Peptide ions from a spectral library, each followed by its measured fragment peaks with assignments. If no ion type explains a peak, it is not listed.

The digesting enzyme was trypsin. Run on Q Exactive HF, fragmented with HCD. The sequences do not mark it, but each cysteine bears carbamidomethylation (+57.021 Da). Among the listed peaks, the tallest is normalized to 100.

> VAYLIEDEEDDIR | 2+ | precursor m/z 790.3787
(136.076,100) "imm. Y"
(143.118,12) "a2"
(171.113,23) "b2"
(175.119,13) "y1"
(229.118,7) "int DI"
(249.160,20) "int YL-CO"
(277.153,16) "int YL"
(288.202,39) "y2"
(334.176,37) "b3"
(348.190,8) "int AYL"
(403.228,8) "y3"
(419.262,9) "a4"
(447.261,10) "b4"
(776.339,10) "y6"
(891.367,13) "y7"
(1020.409,35) "y8"
(1133.495,43) "y9"
Probability: 99%

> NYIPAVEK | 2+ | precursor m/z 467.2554
(129.102,12) "y1-H2O"
(130.086,9) "y1-NH3"
(136.076,65) "imm. Y"
(141.102,8) "int PA-CO"
(143.118,9) "int AV-CO"
(147.112,15) "y1"
(169.097,38) "int PA"
(171.113,12) "int AV"
(250.118,100) "a2"
(258.144,14) "y2-H2O"
(268.165,24) "int PAV"
(272.159,12) "y5++"
(276.156,18) "y2"
(278.113,34) "b2"
(375.223,14) "y3"
(391.197,14) "b3"
(397.209,23) "int PAVE"
(543.313,100) "y5"
(656.395,22) "y6"
Probability: 99%

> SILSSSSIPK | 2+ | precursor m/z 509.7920
(129.102,4) "y1-H2O"
(130.086,2) "y1-NH3"
(147.112,4) "y1"
(173.128,100) "a2"
(183.112,1) "b2-H2O"
(201.123,35) "b2"
(226.154,4) "y2-H2O"
(244.165,38) "y2"
(314.207,3) "b3"
(349.135,2) "int SSSS"
(357.248,2) "y3"
(383.227,1) "b4-H2O"
(547.306,1) "a6"
(557.293,2) "b6-H2O"
(575.302,2) "b6"
(618.344,6) "y6"
(705.376,15) "y7"
(818.459,20) "y8"
Probability: 99%